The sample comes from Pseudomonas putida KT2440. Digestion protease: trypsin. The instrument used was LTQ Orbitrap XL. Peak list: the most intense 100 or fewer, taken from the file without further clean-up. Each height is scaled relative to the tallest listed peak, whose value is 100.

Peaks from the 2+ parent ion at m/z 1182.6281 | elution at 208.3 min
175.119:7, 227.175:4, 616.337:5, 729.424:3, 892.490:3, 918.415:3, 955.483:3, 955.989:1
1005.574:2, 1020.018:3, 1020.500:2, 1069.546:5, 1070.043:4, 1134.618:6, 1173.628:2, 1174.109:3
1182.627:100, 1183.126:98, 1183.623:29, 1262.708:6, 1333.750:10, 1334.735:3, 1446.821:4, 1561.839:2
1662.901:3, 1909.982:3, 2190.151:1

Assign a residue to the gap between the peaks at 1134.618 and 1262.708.
The distance between the peaks is 128.090, which fits the residue mass of lysine (K), 128.095.

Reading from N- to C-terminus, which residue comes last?
Arginine, written R.

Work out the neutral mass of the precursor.
2363.242 Da = 2 × (m/z − 1.00728).

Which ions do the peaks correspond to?
y1 175.119; b2 227.175; y6 616.337; y7 729.424; y8 892.490; b8 918.415; y17 2+ 955.483; y17 2+ M+1 955.989; y9 1005.574; y18 2+ 1020.018; y19 2+ 1069.546; y19 2+ M+1 1070.043; y10 1134.618; prec-H2O 2+ 1173.628; prec-NH3 2+ 1174.109; prec 2+ 1182.627; prec 2+ M+1 1183.126; prec 2+ M+2 1183.623; y11 1262.708; y12 1333.750; y13 1446.821; y14 1561.839; y15 1662.901; y17 1909.982; b20 2190.151

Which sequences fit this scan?
ILVESC(cam)TDIAKELYLGAVVDR (0.99)

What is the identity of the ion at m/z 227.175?
m/z 227.175 represents b2, namely the first 2 residues (IL), charge 1+.

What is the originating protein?
Succinate--CoA ligase [ADP-forming] subunit beta (sucC, Q88FB2), residues 96 to 116.

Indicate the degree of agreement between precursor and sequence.
The theoretical m/z is 1182.6276, which gives an error of +0.4 ppm.